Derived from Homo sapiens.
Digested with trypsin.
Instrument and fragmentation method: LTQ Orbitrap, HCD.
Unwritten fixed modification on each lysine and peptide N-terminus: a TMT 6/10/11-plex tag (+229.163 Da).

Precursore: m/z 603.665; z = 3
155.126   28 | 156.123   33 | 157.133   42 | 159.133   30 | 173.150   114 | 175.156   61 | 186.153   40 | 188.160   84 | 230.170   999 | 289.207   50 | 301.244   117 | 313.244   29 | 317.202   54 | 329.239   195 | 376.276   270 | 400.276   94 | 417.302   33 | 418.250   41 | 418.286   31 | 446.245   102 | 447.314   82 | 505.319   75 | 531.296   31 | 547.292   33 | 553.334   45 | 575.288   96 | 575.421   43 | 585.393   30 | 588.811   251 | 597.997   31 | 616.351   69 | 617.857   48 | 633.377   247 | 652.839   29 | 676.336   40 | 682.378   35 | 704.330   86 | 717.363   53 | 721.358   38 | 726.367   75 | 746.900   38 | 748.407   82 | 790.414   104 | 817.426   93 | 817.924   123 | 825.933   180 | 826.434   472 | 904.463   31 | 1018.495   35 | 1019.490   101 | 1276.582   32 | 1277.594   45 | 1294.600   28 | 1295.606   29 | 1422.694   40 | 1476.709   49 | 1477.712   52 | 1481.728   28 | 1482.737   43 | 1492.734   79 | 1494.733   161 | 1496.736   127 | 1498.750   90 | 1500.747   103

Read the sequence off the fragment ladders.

The precursor, m/z 603.665 with charge state 3+, has neutral mass 1807.973 Da.

From a start of water plus a proton (19.018), the y ions read from the C-terminal end:
y1 376.276: +357.258 = K(+229.16)
y2 505.319: +129.043 = E
y3 633.377: +128.058 = Q
y4 748.407: +115.030 = D
Intact peptide (MH+) less the final y ion: 1060.57 = an unassigned stretch

Start at 1.007 (a proton) and follow the b series from the N-terminus:
b1 317.202: +316.195 = S with the terminal +229.16
b2 446.245: +129.043 = E
b3 575.288: +129.043 = E
b4 704.330: +129.042 = E

Joining the ladders at b 704.330 and y 748.407: 357.25 = K(+229.16)

The matching peptide is SEEEKDQEK; 1807.977 Da is its calculated mass.

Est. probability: 99%
Ion assignments: y1 = 376.276; y2 = 505.319; y3 = 633.377; y4 = 748.407; y5++ = 553.334; y6++ = 617.857; y7++ = 682.378; y8++ = 746.900; b1 = 317.202; b2 = 446.245; b3 = 575.288; b4 = 704.330; b5++ = 531.296; b6++ = 588.811; b7++ = 652.839; b8++ = 717.363; y3-NH3 = 616.351; a1 = 289.207; a2 = 418.250; a3 = 547.292; a4 = 676.336; parent-NH3+++ = 597.997; tag ion = 230.170